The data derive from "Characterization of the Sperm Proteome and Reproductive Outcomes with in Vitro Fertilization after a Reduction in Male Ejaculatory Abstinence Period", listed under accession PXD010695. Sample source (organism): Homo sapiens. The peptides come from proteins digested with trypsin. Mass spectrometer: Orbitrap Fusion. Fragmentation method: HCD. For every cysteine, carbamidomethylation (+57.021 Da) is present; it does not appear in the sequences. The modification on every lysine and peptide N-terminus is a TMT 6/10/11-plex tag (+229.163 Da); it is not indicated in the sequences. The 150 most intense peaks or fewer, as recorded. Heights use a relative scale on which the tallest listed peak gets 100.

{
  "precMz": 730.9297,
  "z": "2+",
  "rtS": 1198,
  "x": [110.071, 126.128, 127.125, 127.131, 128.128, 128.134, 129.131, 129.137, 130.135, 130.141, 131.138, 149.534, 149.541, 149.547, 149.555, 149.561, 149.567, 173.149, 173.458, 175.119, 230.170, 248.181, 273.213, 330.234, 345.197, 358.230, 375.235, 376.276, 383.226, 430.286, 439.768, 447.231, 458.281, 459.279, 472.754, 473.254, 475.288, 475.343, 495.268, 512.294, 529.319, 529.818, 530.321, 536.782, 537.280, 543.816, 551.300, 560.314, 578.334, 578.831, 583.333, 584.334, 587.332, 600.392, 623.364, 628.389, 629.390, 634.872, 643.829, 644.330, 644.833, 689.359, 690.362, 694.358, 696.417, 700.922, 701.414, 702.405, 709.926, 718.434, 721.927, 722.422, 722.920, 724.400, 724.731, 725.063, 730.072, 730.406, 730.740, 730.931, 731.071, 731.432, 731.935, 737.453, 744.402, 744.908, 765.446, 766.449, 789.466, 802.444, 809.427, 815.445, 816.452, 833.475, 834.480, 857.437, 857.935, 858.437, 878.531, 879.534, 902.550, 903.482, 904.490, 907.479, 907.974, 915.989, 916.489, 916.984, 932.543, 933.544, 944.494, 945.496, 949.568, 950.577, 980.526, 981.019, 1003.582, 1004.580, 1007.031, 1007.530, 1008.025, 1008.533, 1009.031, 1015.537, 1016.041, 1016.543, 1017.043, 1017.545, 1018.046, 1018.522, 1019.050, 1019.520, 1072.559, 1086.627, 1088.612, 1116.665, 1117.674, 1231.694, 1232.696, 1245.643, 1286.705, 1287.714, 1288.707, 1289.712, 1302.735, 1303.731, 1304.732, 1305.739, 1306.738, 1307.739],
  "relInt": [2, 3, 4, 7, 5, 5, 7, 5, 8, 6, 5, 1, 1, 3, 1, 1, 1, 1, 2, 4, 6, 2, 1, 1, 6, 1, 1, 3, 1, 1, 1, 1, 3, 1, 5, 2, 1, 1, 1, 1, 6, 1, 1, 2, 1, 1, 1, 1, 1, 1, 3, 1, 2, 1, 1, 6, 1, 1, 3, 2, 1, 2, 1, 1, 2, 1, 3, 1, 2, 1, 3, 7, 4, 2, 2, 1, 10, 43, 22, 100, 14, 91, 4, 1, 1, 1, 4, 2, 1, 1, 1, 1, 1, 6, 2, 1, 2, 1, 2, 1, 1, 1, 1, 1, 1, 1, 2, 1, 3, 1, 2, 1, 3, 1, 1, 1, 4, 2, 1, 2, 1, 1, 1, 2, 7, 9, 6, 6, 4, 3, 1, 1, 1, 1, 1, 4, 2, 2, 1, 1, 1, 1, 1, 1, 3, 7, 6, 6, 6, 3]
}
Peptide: DLAVHIAHSLR, secure
PTMs: only the fixed ones
Precursor mass error: -1.0 ppm
Explained intensity: 58%
Bonds covered: 10 of 10
Residues whose order the peaks leave open: none
Ion assignments:
mz,ion
175.119,y1+
375.235,y3+
512.294,y4+
583.333,y5+
696.417,y6+
833.475,y7+
932.543,y8+
1003.582,y9+
1116.665,y10+
345.197,b1+
458.281,b2+
529.319,b3+
628.389,b4+
765.446,b5+
383.226,b5++
878.531,b6+
439.768,b6++
949.568,b7+
475.288,b7++
1086.627,b8+
543.816,b8++
587.332,b9++
495.268,y4-NH3+
816.452,y7-NH3+
634.872,b10-H2O++
430.286,a2+
600.392,a4+
737.453,a5+
721.927,prec-H2O++
722.422,prec-NH3++
730.931,prec++
110.071,H immonium
230.170,cleaved tag
126.128,reporter ion
127.125,reporter ion
127.131,reporter ion
128.128,reporter ion
128.134,reporter ion
129.131,reporter ion
129.137,reporter ion
130.135,reporter ion
130.141,reporter ion
131.138,reporter ion
530.321,b3+ isotope
584.334,y5+ isotope
629.390,b4+ isotope
722.920,prec-NH3++ isotope
731.432,prec++ isotope
731.935,prec++ 2nd isotope
766.449,b5+ isotope
834.480,y7+ isotope
879.534,b6+ isotope
933.544,y8+ isotope
950.577,b7+ isotope
1004.580,y9+ isotope
1117.674,y10+ isotope